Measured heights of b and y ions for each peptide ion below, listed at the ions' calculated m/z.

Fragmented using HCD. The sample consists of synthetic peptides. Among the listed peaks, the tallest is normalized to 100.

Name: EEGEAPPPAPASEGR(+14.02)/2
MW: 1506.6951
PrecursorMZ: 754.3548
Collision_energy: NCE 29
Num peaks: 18
246.1561 1 y2
259.0925 2 b2
316.1139 2 b3
399.7089 3 y8^2+
445.1565 3 b4
448.2352 18 y9^2+
496.7616 100 y10^2+
516.1936 5 b5
532.2802 4 y11^2+
613.2464 2 b6
630.3206 8 y6
701.3577 1 y7
798.4105 11 y8
878.3890 1 b9
895.4632 22 y9
992.5160 61 y10
1063.5531 8 y11
1249.6172 1 y13

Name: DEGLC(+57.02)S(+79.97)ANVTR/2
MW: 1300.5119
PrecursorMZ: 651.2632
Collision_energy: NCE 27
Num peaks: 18
175.1190 12 y1
245.0768 39 b2
276.1666 35 y2
302.0983 100 b3
375.2350 15 y3
415.1823 25 b4
444.1757 38 y7^2+
489.2780 23 y4
500.7177 13 y8^2+
529.2285 20 y9^2+
560.3151 17 y5
575.2130 4 b5
593.7498 7 y10^2+
727.3134 36 y6
887.3441 54 y7
1000.4282 8 y8
1026.3599 2 b9
1057.4496 33 y9

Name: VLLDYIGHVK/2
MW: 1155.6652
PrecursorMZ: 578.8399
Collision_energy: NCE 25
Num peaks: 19
147.1128 4 y1
213.1598 55 b2
246.1812 4 y2
326.2438 5 b3
383.2401 3 y3
416.2216 1 y7^2+
440.2616 13 y4
441.2708 7 b4
472.7636 29 y8^2+
529.3057 25 y9^2+
553.3456 11 y5
604.3341 2 b5
716.4090 19 y6
717.4182 4 b6
831.4359 49 y7
911.4985 4 b8
944.5200 100 y8
1010.5670 3 b9
1057.6040 9 y9

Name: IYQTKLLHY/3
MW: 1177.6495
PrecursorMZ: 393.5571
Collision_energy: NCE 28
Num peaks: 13
182.0812 7 y1
277.1547 2 b2
319.1401 23 y2
387.7291 2 y6^2+
432.2242 7 y3
451.7584 20 y7^2+
533.2900 100 y8^2+
545.3082 8 y4
634.3559 3 b5
673.4032 8 y5
747.4399 5 b6
774.4509 35 y6
902.5094 3 y7